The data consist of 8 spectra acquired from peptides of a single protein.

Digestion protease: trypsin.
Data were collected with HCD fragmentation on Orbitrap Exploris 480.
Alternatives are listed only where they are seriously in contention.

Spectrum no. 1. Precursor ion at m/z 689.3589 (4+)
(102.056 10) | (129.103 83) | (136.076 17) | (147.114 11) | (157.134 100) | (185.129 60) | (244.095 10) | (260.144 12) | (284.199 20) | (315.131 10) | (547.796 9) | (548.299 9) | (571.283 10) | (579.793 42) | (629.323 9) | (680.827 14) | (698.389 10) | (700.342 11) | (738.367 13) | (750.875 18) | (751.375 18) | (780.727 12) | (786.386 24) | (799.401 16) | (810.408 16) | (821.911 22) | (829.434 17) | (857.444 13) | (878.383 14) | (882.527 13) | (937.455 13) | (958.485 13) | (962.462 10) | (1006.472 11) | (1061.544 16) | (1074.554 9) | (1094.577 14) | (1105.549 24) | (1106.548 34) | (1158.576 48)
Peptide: ALVMKPLETEAADQVPNHGFAM[+15.9949]QLK, probability 0.99
Annotated peaks:
y1+	147.114
y7+	810.408
y9+	1061.544
y10+	1158.576
y10++	579.793
y11++	629.323
y13++	750.875
y14++	786.386
y15++	821.911
y20++	1106.548
y21+++	780.727
y23+++	857.444
b2+	185.129
b3+	284.199
b8+	882.527
y1-H2O+	129.103
y10-NH3++	571.283
b10-H2O+	1094.577
b10-H2O++	547.796
b10-NH3++	548.299
a2+	157.134
internal-DQ	244.095
internal-MK	260.144
internal-ADQ	315.131
immonium E	102.056
y13++ isotope	751.375

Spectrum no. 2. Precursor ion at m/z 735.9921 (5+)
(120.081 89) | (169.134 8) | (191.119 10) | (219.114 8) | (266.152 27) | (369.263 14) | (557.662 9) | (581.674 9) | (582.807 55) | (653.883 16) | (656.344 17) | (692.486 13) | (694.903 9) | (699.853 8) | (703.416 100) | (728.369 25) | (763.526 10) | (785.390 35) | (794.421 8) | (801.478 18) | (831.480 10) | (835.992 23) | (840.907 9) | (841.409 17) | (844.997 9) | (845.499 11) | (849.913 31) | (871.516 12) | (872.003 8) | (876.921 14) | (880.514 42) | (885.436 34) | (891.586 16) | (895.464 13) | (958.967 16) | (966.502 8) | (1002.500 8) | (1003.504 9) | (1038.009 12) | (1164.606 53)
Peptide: VIRPILAQKGDDVPVSAFAENGSFPTATAQYEKR, probability 0.99
Annotated peaks:
y6+	794.421
y7+	895.464
y8+	966.502
y10+	1164.606
y10++	582.807
y11++	656.344
y12++	699.853
y13++	728.369
y14++	785.390
y15++	849.913
y16++	885.436
y17++	958.967
y19++	1038.009
b3+	369.263
b6+	692.486
b7+	763.526
b8+	891.586
b12++	653.883
b13++	703.416
b15++	801.478
b16++	844.997
b17++	880.514
y15-H2O++	840.907
y15-NH3++	841.409
y16-NH3++	876.921
b13-NH3++	694.903
b16-H2O++	835.992
b17-H2O++	871.516
b17-NH3++	872.003
internal-AF-CO	191.119
internal-AF	219.114
immonium F	120.081
b16++ isotope	845.499

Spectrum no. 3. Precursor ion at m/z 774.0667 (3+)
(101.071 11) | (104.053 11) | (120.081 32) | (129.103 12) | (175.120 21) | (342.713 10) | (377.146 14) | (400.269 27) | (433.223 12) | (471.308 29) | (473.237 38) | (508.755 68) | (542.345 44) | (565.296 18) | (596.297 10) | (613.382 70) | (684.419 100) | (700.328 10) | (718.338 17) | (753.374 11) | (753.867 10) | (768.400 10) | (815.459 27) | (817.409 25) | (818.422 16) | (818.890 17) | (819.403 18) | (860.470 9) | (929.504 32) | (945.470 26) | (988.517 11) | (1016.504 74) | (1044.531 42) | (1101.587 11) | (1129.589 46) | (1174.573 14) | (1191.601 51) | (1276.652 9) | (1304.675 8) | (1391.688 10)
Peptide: EFRPGMVQAIFDNMAAAAPKR, probability 0.99
Annotated peaks:
y1+	175.120
y3+	400.269
y4+	471.308
y5+	542.345
y6+	613.382
y7+	684.419
y7++	342.713
y8+	815.459
y9+	929.504
y10+	1044.531
y11+	1191.601
y12+	1304.675
b3+	433.223
b6+	718.338
b7+	817.409
b8+	945.470
b8++	473.237
b9+	1016.504
b9++	508.755
b10+	1129.589
b10++	565.296
b11+	1276.652
b12+	1391.688
b13++	753.374
b14++	818.890
y11-NH3+	1174.573
b6-H2O+	700.328
a10+	1101.587
internal-FDN	377.146
immonium Q	101.071
immonium M	104.053
immonium F	120.081

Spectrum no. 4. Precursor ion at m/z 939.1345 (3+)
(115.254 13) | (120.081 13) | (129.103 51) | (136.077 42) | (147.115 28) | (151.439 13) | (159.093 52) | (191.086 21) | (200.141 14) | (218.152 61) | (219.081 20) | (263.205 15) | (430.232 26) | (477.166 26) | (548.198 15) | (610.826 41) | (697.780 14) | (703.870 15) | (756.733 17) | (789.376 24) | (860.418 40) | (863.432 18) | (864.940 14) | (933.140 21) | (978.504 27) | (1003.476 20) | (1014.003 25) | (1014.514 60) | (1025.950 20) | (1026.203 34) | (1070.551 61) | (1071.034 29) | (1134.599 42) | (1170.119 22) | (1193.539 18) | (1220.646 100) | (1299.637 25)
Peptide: SMEEAKLAVETGYWPLFRYNPDAK, probability 0.99
Annotated peaks:
y1+	147.115
y2+	218.152
y4+	430.232
y7+	863.432
y10+	1220.646
y10++	610.826
y11++	703.870
y16++	978.504
y17++	1014.003
y18++	1070.551
y19++	1134.599
y20++	1170.119
b2+	219.081
b4+	477.166
b5+	548.198
b7+	789.376
b8+	860.418
b22++	1299.637
y1-H2O+	129.103
y2-H2O+	200.141
a2+	191.086
precursor-H2O+++	933.140
immonium F	120.081
immonium Y	136.077
immonium W	159.093

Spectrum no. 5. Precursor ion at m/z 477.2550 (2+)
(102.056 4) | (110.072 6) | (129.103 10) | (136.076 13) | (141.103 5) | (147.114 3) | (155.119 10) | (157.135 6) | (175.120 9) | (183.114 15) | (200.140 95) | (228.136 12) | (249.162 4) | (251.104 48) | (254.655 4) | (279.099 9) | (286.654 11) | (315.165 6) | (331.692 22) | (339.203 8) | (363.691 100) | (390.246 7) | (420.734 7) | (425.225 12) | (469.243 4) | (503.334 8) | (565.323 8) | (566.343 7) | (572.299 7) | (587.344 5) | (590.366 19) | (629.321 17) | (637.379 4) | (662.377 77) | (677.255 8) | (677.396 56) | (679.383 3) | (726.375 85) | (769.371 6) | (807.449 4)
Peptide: NLPGHM[+15.9949]LR, probability 0.95
Annotated peaks:
y1+	175.120
y4+	572.299
y4++	286.654
y5+	629.321
y5++	315.165
y6+	726.375
y6++	363.691
b2+	228.136
y4-CH4SO++	254.655
y5-CH4SO+	565.323
y6-CH4SO+	662.377
y6-CH4SO++	331.692
a2+	200.140
immonium H	110.072
Further peaks fit a co-eluting peptide: DYSSISKR, charge 2, m/z 478.25; its peaks: b2+ 279.099, y3+ 390.246, y4+ 503.334, y5+ 590.366, y6+ 677.396

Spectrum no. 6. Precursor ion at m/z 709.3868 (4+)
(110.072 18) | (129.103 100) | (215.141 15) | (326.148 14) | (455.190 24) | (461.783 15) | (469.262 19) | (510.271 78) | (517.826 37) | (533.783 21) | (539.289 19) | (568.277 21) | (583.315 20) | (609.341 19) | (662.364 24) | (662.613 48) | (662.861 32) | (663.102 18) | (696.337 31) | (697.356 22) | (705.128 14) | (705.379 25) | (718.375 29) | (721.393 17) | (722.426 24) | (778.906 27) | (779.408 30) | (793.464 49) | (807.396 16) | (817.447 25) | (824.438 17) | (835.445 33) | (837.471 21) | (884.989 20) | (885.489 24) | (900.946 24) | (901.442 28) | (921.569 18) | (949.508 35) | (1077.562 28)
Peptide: TSHEIQKIEVIDYEDIKALVPHEK, probability 0.99
Annotated peaks:
y4+	510.271
y5+	609.341
y6+	722.426
y7+	793.464
y8+	921.569
y9++	517.826
y12++	721.393
y14++	835.445
y15++	884.989
y16++	949.508
y22++++	662.364
b3+	326.148
b4+	455.190
b5+	568.277
b6+	696.337
b7+	824.438
b8++	469.262
b9++	533.783
b10++	583.315
b13++	778.906
b15++	900.946
y1-H2O+	129.103
precursor-NH3++++	705.128
immonium H	110.072
y22++++ isotope	662.613
y22++++ 2nd isotope	662.861
precursor-NH3++++ isotope	705.379
b13++ isotope	779.408
y15++ isotope	885.489
b15++ isotope	901.442

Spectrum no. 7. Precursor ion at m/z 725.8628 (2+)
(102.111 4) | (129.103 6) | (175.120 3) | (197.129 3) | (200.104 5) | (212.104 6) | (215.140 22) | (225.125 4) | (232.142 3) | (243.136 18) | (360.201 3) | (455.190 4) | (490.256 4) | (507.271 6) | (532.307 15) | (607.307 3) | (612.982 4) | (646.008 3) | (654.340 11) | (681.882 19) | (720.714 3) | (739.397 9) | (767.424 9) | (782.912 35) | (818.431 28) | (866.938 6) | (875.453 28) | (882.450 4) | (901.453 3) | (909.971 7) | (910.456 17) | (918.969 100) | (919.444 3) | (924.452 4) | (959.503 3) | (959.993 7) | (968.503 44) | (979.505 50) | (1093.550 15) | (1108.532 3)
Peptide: GTAQNPDIFFQGR, probability 0.99
Annotated peaks:
y1+	175.120
y2+	232.142
y3+	360.201
y4+	507.271
y5+	654.340
y6+	767.424
y7+	882.450
y8+	979.505
y8++	490.256
y9+	1093.550
b3-H2O+	212.104
b5-NH3+	455.190

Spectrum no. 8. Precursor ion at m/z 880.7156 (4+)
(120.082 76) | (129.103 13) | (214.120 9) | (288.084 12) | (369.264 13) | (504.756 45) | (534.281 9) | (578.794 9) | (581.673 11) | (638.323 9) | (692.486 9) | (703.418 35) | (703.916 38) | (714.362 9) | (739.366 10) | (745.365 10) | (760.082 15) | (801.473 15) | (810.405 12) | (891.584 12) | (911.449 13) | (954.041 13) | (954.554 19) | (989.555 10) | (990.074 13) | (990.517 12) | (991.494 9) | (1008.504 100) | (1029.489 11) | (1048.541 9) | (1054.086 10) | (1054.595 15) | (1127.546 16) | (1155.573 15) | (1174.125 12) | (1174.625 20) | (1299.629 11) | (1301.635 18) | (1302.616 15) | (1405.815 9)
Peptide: VIRPILAQKGDDVPVSAFAENGSFPTATAQYEK, probability 0.99
Annotated peaks:
y5+	638.323
y6+	739.366
y7+	810.405
y8+	911.449
y9+	1008.504
y9++	504.756
y10+	1155.573
y12+	1299.629
b3+	369.264
b6+	692.486
b8+	891.584
b13+	1405.815
b13++	703.418
b15++	801.473
b18++	954.041
b19++	989.555
b20++	1054.086
b22+++	760.082
y1-H2O+	129.103
b23-H2O++	1174.125
b23-NH3++	1174.625
internal-GDD	288.084
immonium F	120.082
b13++ isotope	703.916
b20++ isotope	1054.595

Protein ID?
Pyruvate:ferredoxin oxidoreductase (nifJ, A0A4P6HK05, Solidesulfovibrio carbinolicus).

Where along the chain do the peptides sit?
TSHEIQKIEVIDYEDIKALVPHEK (176-199), GTAQNPDIFFQGR (217-229), EFRPGMVQAIFDNMAAAAPKR (369-389), NLPGHMLR (525-532), VIRPILAQKGDDVPVSAFAENGSFPTATAQYEK (642-674), VIRPILAQKGDDVPVSAFAENGSFPTATAQYEKR (642-675), ALVMKPLETEAADQVPNHGFAMQLK (761-785), SMEEAKLAVETGYWPLFRYNPDAK (1082-1105).

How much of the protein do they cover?
Residue count: 149 covered of 1213 total (12%).